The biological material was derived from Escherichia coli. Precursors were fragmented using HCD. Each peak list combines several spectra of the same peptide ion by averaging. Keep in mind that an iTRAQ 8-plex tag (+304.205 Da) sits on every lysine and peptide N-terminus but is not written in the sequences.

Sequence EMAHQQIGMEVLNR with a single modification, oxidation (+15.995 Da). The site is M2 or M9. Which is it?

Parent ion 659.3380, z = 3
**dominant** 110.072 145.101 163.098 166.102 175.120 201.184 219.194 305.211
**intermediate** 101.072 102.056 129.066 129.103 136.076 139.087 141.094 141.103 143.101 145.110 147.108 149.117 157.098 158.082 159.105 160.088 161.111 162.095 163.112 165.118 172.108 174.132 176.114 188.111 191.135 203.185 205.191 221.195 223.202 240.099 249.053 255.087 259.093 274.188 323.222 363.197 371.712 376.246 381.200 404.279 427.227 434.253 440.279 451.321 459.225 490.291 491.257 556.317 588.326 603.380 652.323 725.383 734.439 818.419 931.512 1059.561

With the modification on M2 there is a fit to y6 2+ at 381.200, y7 at 818.419 and y8 at 931.512; with it on M9 there is not. With the modification at M2, the peptide reads EM[Oxidation]AHQQIGMEVLNR.

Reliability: 99%
Identified fragments:
H immonium 110.072
y1 175.120
cleaved tag 305.211
y7 818.419
Q immonium 101.072
y8 931.512
b1 434.253
y6 2+ 381.200
b3-CH4SO 588.326
E immonium 102.056
y9 1059.561
b4-CH4SO 725.383
b5 2+ 459.225
b3 652.323